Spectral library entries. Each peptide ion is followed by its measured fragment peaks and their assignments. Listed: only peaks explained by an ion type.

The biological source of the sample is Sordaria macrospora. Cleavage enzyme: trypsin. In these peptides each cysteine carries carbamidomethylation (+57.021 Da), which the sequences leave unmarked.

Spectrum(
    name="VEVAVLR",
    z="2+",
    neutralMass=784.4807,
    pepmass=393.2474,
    ions=[(72.081, 10000, "V immonium"), (84.045, 156, "E-H2O immonium"), (86.097, 6387, "L/I immonium"), (102.055, 790, "E immonium"), (158.092, 153, "y1-NH3"), (171.112, 444, "int VA"), (175.119, 1420, "y1"), (185.164, 3425, "int VL-CO"), (201.123, 5591, "a2"), (213.159, 1203, "int VL"), (229.117, 4348, "b2"), (270.181, 327, "int VAV"), (271.175, 667, "y2-NH3"), (288.202, 492, "y2"), (328.187, 256, "b3"), (370.243, 115, "y3-NH3"), (387.270, 1026, "y3"), (458.308, 2971, "y4"), (557.375, 5352, "y5"), (686.413, 774, "y6")]
)
Confidence: 0.99

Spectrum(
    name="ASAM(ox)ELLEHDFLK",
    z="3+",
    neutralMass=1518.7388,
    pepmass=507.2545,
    ions=[(110.070, 911, "H immonium"), (120.081, 2211, "F immonium"), (129.102, 4106, "y1-H2O"), (130.087, 3621, "y1-NH3"), (141.066, 1293, "b2-H2O"), (147.113, 4739, "y1"), (159.077, 4907, "b2"), (212.103, 1769, "b3-H2O"), (215.138, 1499, "int EL-CO"), (219.079, 2328, "int AM(ox)"), (230.114, 485, "b3"), (233.164, 404, "int FL-CO"), (243.134, 1037, "int EL"), (253.093, 430, "int HD"), (260.197, 1714, "y2"), (261.159, 10000, "int FL"), (277.084, 1823, "int M(ox)E"), (330.177, 585, "y5++"), (348.121, 2103, "int AM(ox)E"), (390.170, 1624, "int M(ox)EL"), (407.265, 2942, "y3"), (522.290, 1885, "y4"), (572.304, 511, "y9++"), (649.344, 618, "y11-CH4SO++"), (659.354, 4478, "y5"), (681.340, 1305, "y11++"), (770.378, 1014, "y6-H2O"), (788.393, 6626, "y6"), (901.479, 7598, "y7"), (1014.563, 4573, "y8"), (1125.588, 3337, "y9-H2O"), (1143.605, 4133, "y9"), (1290.641, 3809, "y10")]
)
Confidence: 0.99

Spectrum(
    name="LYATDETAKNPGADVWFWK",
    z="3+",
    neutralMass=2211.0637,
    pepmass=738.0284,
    ions=[(155.081, 110, "int PG"), (159.091, 1655, "W immonium"), (173.091, 330, "int AT"), (200.139, 420, "int AK"), (207.113, 373, "int YA-CO"), (217.081, 206, "int TD"), (226.119, 229, "int PGA"), (235.106, 238, "int YA"), (245.077, 196, "int DE"), (249.160, 10000, "a2"), (277.155, 4019, "b2"), (301.187, 106, "int TAK"), (306.159, 181, "int WF-CO"), (315.181, 105, "y2-H2O"), (316.165, 211, "y2-NH3"), (328.113, 145, "int TDE-H2O"), (333.191, 2576, "y2"), (334.153, 166, "int WF"), (341.145, 644, "int PGAD"), (346.123, 551, "int TDE"), (348.190, 828, "b3"), (417.158, 250, "int ATDE"), (449.241, 127, "b4"), (480.261, 1796, "y3"), (626.292, 140, "int PGADVW"), (666.340, 1888, "y4"), (765.404, 1393, "y5"), (880.430, 565, "y6"), (933.454, 162, "y7-H2O"), (951.460, 384, "y7"), (1008.493, 1300, "y8"), (1105.540, 6943, "y9"), (1107.525, 539, "b10"), (1202.545, 194, "y10-NH3"), (1219.584, 2152, "y10"), (1347.665, 573, "y11"), (1348.668, 658, "y11 isotope")]
)
Confidence: 0.99